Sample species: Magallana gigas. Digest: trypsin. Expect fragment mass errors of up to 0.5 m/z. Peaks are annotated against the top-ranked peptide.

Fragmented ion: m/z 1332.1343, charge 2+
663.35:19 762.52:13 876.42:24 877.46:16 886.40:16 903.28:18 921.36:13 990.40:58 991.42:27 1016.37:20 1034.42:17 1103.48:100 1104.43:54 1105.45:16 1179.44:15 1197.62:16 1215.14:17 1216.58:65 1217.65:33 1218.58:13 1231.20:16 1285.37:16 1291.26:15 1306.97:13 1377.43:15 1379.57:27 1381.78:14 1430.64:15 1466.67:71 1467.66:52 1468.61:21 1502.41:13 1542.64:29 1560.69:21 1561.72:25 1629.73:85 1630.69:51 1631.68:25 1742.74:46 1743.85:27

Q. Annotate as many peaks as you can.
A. {"663.35": "y5", "762.52": "y6 +V", "876.42": "y7 +N", "990.40": "y8 +N", "1103.48": "y9 +L", "1216.58": "y10 +I", "1379.57": "y11 +Y", "1466.67": "y12 +S", "1629.73": "y13 +Y", "1742.74": "y14 +I", "1215.14": "y21++", "921.36": "b9", "1034.42": "b10 +I", "1197.62": "b11 +Y", "1560.69": "b14 +SYI", "903.28": "b9-H2O", "1016.37": "b10-H2O", "1179.44": "b11-H2O", "1430.64": "b13-NH3", "1542.64": "b14-H2O", "877.46": "y7 isotope", "991.42": "y8 isotope", "1104.43": "y9 isotope", "1217.65": "y10 isotope", "1467.66": "y12 isotope", "1561.72": "b14 isotope", "1630.69": "y13 isotope", "1743.85": "y14 isotope"}

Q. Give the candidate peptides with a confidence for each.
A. SFGGISDQEIYSYILNNVQEQMK
P(correct): 99%

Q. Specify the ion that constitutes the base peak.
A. The signal at m/z 1103.48 is annotated y9: the last 9 residues (LNNVQEQMK), charge 1+.

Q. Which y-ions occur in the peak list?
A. y5, y6, y7, y8, y9, y10, y11, y12, y13, y14 and y21.

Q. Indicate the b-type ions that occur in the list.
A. b9, b10, b11 and b14.